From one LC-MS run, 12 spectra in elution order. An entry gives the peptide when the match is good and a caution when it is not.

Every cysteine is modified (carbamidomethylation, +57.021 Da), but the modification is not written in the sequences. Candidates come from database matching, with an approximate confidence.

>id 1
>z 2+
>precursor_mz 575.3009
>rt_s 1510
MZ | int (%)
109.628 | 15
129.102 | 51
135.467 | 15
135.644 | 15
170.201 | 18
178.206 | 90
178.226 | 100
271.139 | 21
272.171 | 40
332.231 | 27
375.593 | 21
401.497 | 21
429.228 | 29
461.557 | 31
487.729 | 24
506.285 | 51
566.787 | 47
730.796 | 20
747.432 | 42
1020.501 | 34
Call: CK(gg)IQPHPR (prob. 0.90)
PTMs: a diglycine remnant of ubiquitin on K2
Marked peaks:
272.171	y2
506.285	y4
566.787	p-NH3++
747.432	y6

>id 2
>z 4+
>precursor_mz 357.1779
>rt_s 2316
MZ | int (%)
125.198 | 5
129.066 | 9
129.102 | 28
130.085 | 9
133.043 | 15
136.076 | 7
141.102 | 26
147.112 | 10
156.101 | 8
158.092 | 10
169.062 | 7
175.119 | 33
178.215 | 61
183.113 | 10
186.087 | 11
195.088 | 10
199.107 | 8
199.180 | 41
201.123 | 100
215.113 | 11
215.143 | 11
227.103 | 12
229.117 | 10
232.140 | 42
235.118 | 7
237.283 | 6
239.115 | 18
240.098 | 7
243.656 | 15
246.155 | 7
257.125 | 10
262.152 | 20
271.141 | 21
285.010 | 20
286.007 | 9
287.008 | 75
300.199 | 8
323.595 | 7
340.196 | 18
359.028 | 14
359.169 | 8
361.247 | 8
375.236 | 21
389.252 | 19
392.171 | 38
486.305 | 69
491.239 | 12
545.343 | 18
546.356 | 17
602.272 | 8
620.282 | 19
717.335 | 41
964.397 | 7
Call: DLK(gg)THPEVCGR (prob. 0.99)
PTMs: a diglycine remnant of ubiquitin on K3
Marked peaks:
133.043	Imm-C(cam)
158.092	y1-NH3
175.119	y1
201.123	a2
215.113	y2-NH3
229.117	b2
232.140	y2
359.169	y6++
392.171	y3
491.239	y4
602.272	y5-H2O
620.282	y5
717.335	y6

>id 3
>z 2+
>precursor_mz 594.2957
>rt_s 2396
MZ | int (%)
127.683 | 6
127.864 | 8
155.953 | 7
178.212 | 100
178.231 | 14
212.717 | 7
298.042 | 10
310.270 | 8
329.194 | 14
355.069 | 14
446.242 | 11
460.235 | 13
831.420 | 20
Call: ENLEK(gg)MGPR (prob. 0.90)
PTMs: a diglycine remnant of ubiquitin on K5
Marked peaks:
329.194	y3
460.235	y4
831.420	y6

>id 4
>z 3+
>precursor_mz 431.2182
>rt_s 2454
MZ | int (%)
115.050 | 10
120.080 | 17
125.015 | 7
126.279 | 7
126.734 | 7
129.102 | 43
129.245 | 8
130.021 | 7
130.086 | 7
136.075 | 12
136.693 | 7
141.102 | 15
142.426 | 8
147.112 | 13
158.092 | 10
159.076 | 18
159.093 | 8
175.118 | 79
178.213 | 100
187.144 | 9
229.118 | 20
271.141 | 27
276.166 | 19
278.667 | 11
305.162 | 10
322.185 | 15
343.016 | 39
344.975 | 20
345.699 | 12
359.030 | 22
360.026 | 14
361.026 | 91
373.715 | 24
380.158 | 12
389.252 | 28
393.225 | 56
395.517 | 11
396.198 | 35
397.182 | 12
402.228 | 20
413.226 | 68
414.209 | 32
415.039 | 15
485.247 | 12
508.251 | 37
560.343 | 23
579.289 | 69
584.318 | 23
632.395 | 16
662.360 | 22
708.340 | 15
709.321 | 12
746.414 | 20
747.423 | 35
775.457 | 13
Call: AK(gg)GNVEADAFR (prob. 0.99)
PTMs: a diglycine remnant of ubiquitin on K2
Marked peaks:
120.080	Imm-F
158.092	y1-NH3
175.118	y1
271.141	internal GNV
305.162	y2-NH3
322.185	y2
393.225	y3
414.209	internal K(gg)GN
485.247	b4
508.251	y4
579.289	y5
584.318	b5
708.340	y6

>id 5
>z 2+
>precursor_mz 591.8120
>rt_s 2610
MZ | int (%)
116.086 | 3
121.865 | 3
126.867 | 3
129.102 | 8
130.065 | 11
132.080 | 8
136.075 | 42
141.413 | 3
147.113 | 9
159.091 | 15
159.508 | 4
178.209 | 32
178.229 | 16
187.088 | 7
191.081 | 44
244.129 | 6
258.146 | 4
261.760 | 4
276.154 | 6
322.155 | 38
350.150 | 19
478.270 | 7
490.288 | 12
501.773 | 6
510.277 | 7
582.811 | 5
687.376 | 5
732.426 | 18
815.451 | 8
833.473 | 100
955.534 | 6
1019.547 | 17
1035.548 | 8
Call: YWTK(gg)TIEK (prob. 0.99)
PTMs: a diglycine remnant of ubiquitin on K4
Marked peaks:
129.102	y1-H2O
136.075	Imm-Y
147.113	y1
159.091	Imm-W
258.146	y2-H2O
276.154	y2
322.155	a2
350.150	b2
490.288	y4
501.773	y7-NH3++
510.277	y7++
582.811	p-H2O++
732.426	y5
815.451	y6-H2O
833.473	y6
1019.547	y7

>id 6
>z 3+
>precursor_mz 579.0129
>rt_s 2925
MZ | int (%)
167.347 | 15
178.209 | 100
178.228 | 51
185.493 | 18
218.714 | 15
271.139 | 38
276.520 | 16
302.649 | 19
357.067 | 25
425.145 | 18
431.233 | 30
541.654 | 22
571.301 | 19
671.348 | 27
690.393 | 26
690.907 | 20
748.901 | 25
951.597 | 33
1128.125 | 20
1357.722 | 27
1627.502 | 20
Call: LK(gg)GSGNLEAIHIIKK (prob. 0.60)
Marked peaks:
671.348	b6
690.393	y13++
951.597	y8

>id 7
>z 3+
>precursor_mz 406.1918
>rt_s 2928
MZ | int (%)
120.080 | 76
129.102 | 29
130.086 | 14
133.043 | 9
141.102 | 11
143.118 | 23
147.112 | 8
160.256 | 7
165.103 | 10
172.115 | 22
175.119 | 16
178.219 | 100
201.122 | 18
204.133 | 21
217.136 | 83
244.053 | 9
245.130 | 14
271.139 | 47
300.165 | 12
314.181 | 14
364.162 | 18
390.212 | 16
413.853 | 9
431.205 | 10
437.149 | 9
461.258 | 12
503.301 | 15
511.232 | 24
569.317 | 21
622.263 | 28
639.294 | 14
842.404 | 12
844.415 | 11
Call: GK(gg)MFQFCGK (prob. 0.99)
PTMs: a diglycine remnant of ubiquitin on K2
Marked peaks:
120.080	Imm-F
129.102	y1-H2O
130.086	y1-NH3
133.043	Imm-C(cam)
147.112	y1
204.133	y2
300.165	b2
364.162	y3
431.205	b3
511.232	y4
622.263	y5-NH3
639.294	y5

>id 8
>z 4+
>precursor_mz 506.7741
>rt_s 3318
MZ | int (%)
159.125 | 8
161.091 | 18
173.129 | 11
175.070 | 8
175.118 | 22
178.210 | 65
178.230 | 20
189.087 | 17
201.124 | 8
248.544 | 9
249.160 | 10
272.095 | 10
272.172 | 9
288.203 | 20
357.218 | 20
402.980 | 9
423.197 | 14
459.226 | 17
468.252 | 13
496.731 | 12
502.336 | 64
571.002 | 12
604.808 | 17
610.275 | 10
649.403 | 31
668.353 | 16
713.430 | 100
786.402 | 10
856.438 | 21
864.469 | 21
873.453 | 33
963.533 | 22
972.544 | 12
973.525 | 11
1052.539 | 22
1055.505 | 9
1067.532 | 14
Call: STFQAHLAPVVCPK(gg)QVK (prob. 0.85); STFQAHLAPVVCPKQVK(gg) (prob. 0.05)
PTMs: a diglycine remnant of ubiquitin on K14
Marked peaks (best match):
161.091	a2
189.087	b2
357.218	y5++
468.252	internal PK(gg)Q
713.430	y5
856.438	b8
873.453	y6
972.544	y7
1052.539	b10

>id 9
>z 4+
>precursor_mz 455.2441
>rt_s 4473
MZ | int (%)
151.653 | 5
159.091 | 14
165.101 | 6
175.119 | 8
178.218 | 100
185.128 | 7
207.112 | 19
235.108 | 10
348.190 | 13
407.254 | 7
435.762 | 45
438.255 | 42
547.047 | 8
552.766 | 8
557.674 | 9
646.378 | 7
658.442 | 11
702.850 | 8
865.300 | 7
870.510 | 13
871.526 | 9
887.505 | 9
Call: SFLALDWDPDLK(gg)KR (prob. 0.50); SFLALDWDPDLKK(gg)R (prob. 0.40)
Marked peaks (best match):
159.091	Imm-W
175.119	y1
207.112	a2
235.108	b2
348.190	b3
435.762	y6++
658.442	y4
870.510	y6

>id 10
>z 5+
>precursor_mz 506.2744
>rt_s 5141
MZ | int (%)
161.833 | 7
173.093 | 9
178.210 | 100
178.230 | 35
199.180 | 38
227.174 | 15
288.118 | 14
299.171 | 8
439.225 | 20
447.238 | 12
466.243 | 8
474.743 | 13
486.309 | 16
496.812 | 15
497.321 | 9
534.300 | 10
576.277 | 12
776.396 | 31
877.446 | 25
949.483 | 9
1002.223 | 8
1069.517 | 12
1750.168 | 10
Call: IITADPK(gg)KELENLATSLEHYK (prob. 0.45); IITADPKK(gg)ELENLATSLEHYK (prob. 0.45)
Marked peaks (best match):
199.180	a2
227.174	b2
288.118	internal TAD
299.171	internal NLA
439.225	y7++
447.238	y3
474.743	y8++
576.277	y4
776.396	y6
877.446	y7

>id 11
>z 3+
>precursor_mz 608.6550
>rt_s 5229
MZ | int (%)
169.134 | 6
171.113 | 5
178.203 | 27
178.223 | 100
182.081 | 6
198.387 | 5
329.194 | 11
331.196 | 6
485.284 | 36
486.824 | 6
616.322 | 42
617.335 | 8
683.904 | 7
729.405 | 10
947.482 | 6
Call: MSIK(gg)AYVSTLMGVPGR (prob. 0.90)
PTMs: a diglycine remnant of ubiquitin on K4
Marked peaks:
329.194	y3
485.284	y5
616.322	y6
729.405	y7

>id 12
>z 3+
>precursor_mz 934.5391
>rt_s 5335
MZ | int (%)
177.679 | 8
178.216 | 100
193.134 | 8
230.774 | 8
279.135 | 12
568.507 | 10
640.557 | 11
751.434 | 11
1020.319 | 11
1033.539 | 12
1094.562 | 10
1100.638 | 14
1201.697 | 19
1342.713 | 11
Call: IK(gg)AIVHAVGQELQVTGPFNLQLIAK (prob. 0.60)
Marked peaks:
751.434	b13++
1100.638	y10
1201.697	y11

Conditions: Biological source: Homo sapiens. Conditions of this sample: strain: HEK293T; material: cells; genotype: mysterin RING finger mutant (H4014N) overexpression; extract: K-ε-GG ubiquitin remnant peptide enrichment. The proteins underwent trypsin digestion. Acquisition details: instrument Orbitrap Fusion Lumos, fragmentation HCD.